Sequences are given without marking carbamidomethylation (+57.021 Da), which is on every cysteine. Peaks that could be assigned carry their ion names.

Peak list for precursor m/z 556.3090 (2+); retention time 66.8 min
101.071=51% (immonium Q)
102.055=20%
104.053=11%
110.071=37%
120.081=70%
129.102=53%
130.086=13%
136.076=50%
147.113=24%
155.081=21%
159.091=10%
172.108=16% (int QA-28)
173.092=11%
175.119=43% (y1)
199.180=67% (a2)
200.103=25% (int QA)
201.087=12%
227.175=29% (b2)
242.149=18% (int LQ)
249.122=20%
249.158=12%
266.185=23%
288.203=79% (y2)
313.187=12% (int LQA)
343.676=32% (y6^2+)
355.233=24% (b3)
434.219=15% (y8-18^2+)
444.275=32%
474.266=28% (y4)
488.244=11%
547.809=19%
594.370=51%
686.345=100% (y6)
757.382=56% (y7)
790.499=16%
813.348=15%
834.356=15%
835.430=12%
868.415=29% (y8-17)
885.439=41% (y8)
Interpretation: LLQAPDADLR (99%)
Modifications: none
Chemical formula: C48H82N14O16
Calculated mass: 1110.6033 Da
Matched intensity: 54%
Bonds covered: 6 of 9
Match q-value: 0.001
Precursor neutral mass: 1110.603 Da
Stretches of unproven order: P5-D6, A7-D8

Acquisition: The study covers Mus musculus and Rattus norvegicus. Sample details: material: brain membrane fraction; treatment: none (input membranes); method: Q Exactive HF-X, HCD top25. The enzyme used for digestion was trypsin. Tandem mass spectra were obtained by HCD.